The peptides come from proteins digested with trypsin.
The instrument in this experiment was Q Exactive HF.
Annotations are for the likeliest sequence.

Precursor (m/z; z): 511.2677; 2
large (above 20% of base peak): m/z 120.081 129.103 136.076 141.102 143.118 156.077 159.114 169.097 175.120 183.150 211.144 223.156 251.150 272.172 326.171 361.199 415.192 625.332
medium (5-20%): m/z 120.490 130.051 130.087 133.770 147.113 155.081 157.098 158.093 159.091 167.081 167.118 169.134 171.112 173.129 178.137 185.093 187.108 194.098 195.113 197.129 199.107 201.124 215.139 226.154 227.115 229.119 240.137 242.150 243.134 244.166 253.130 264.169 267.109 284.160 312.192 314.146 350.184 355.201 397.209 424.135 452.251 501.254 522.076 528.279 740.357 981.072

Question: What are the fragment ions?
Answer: y1 +H 156.077, y2 +A 227.115, y3 +S 314.146, y4 +T 415.192, y5 +L 528.279, y6 +P 625.332, y7 +D 740.357, b2 +AP 169.097, b4 +LD 397.209, b3-H2O 264.169, a2 141.102, internal PLT 312.192, internal PLD 326.171

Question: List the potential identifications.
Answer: APLDPLTSAH
Probability: 0.99